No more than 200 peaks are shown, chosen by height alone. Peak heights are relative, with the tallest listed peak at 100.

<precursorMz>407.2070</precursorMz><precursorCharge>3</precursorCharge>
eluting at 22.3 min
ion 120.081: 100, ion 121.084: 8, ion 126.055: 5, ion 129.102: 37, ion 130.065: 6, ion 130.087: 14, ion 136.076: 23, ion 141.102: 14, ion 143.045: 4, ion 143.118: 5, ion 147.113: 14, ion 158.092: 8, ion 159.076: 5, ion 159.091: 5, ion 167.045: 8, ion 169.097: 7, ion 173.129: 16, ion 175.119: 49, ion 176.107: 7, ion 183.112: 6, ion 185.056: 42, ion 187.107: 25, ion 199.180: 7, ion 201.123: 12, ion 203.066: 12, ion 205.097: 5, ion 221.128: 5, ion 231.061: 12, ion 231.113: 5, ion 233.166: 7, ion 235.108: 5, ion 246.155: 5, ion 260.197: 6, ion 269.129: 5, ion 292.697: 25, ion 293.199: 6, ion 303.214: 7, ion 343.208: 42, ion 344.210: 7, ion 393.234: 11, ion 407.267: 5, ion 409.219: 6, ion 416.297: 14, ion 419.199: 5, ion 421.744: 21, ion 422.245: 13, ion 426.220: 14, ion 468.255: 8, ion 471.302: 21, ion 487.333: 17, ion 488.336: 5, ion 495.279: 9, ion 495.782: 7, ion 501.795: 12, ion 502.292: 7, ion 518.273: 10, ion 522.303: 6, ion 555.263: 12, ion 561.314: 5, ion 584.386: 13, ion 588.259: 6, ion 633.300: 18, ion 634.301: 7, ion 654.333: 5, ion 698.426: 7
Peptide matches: {"DDFGSNLKPAR": 0.99}
Formula: C52H82N16O18; Calculated mass: 1218.5993 Da; Share of listed intensity explained: 48%; Bond coverage: 9 of 10; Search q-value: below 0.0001; Source protein: Bifunctional epoxide hydrolase 2 (Ephx2, P34914); Residues: 184-194; Protein's organism: Mus musculus; Precursor neutral mass: 1218.599 Da; Specificity: one end was not made by the enzyme
Ion assignments:
120.08 → immonium F
175.12 → y(1)+
343.21 → y(3)+
292.70 → y(5)++
471.30 → y(4)+
421.74 → y(8)++
141.10 → int. PA-CO
584.39 → y(5)+
422.25 → y(8)++ 13C
231.06 → b(2)+
203.07 → a(2)+
393.23 → y(7)++
495.28 → y(9)++
121.08 → immonium F 13C
158.09 → y(1)-NH3+
495.78 → y(9)++ 13C
344.21 → y(3)+ 13C
698.43 → y(6)+
169.10 → int. PA
293.20 → y(5)++ 13C
205.10 → int. FG
246.16 → y(2)+

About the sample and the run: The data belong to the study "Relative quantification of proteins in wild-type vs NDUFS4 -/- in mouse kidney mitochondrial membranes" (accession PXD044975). The origin of the sample is Mus musculus. Experimental condition: material: kidney mitochondrial membranes; genotype: wild type; health: healthy; time: age 4-5 weeks. The protease used was trypsin. Spectra from Q Exactive HF, fragmentation method HCD.